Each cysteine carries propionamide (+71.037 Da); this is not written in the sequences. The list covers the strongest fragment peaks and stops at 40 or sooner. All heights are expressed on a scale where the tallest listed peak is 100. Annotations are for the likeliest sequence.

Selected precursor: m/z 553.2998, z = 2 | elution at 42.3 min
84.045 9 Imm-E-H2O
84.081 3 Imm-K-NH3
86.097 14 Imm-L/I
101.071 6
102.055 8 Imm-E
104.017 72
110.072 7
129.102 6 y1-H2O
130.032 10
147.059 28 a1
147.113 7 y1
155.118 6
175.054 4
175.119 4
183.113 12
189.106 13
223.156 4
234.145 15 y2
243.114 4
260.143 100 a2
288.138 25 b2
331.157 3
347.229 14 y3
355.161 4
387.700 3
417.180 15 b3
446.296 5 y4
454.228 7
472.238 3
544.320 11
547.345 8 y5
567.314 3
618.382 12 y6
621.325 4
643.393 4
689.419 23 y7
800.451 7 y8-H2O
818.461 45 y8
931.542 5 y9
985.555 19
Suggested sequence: CLEAATVLSK, probability 99%
Mods: only the fixed ones
Theoretical neutral mass: 1104.5849 Da
Precursor mass error: +0.1 ppm
Explained intensity: 63%
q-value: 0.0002
Measured neutral mass: 1104.585 Da
Order not shown by the fragments: none

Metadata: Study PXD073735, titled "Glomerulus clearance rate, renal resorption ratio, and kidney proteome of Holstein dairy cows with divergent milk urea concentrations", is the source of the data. Sample species: Bos taurus. Experimental condition: strain: German Holstein; material: kidney cortex and medulla; medium: total mixed ration, 15% crude protein. Enzyme: trypsin. Acquired on Q Exactive HF.